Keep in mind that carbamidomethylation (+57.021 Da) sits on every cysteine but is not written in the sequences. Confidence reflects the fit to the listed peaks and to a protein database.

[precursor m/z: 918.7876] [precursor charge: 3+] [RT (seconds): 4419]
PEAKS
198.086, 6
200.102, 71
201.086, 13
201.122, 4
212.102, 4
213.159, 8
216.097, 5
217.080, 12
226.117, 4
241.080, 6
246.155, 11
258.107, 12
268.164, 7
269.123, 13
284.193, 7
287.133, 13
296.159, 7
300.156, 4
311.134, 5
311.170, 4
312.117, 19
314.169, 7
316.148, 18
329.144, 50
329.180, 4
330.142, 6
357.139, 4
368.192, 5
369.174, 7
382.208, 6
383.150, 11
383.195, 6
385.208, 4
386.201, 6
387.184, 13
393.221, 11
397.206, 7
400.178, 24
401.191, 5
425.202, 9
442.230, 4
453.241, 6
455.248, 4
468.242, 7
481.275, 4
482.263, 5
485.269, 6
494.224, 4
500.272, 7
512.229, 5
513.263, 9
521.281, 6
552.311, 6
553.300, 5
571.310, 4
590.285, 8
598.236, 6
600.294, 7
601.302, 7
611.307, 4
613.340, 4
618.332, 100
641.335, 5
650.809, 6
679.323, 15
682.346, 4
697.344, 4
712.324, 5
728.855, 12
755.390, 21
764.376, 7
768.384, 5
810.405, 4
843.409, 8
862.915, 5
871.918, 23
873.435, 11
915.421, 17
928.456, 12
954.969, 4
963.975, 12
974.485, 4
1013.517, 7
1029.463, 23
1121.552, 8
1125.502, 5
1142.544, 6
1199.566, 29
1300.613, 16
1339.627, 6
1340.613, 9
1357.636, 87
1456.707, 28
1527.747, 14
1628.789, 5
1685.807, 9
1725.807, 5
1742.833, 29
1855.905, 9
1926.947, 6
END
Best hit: AQEALSEVALGGTAVGTGLNCHPQFAR (99%)
Calculated monoisotopic mass: 2753.3555 Da; Mass error: -5.3 ppm; Intensity explained: 80%; Bond coverage: 24 of 26; Protein: Fumarate hydratase class II (fumC, A0A0K2GC26); Position in protein: 232-258; Protein's organism: Nitrospira moscoviensis; Observed mass: 2753.341 Da; Order not shown by the fragments: A1-Q2, A26-R27
Fragment matches:
internal GGT-H2O: 198.086
b2: 200.102
internal EA: 201.086
internal LS: 201.122
internal GGT: 216.097
internal SE: 217.080
internal PQ: 226.117
y2: 246.155
internal QE: 258.107
internal VAL: 284.193
internal GGTA: 287.133
internal EAL-H2O: 296.159
internal EVA: 300.156
b3-H2O: 311.134
b3-NH3: 312.117
internal EAL: 314.169
internal SEV: 316.148
b3: 329.144
internal LGGT: 329.180
b4-NH3: 383.150
internal TGLN: 386.201
internal SEVA: 387.184
y3: 393.221
b4: 400.178
internal QEAL: 442.230
a5: 485.269
b5: 513.263
y4: 521.281
b6: 600.294
y5-NH3: 601.302
y5: 618.332
y11++: 650.809
y12++: 679.323
y13++: 728.855
y6: 755.390
y14++: 764.376
y16++: 843.409
y17-H2O++: 862.915
y17++: 871.918
y7: 915.421
y18++: 928.456
y19-H2O++: 954.969
y19++: 963.975
y20++: 1013.517
y8: 1029.463
y22++: 1121.552
y9: 1142.544
y10: 1199.566
y11: 1300.613
y12-H2O: 1339.627
y12-NH3: 1340.613
y12: 1357.636
y13: 1456.707
y14: 1527.747
y15: 1628.789
y16: 1685.807
y17-NH3: 1725.807
y17: 1742.833
y18: 1855.905
y19: 1926.947

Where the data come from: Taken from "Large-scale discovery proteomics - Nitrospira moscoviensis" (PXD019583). Sampled organism(s): Nitrospira moscoviensis. Sample conditions: run type: fraction series; strain: M-1; genome: NZ_CP011801.1; material: cells; medium: NOB mineral salts medium with nitrite; setting: membrane bioreactor, steady state; extract: soluble protein fraction, high pH reversed-phase fractionated; fraction: high pH fraction 6. Digest: trypsin. Measurements were performed with Q Exactive as the instrument.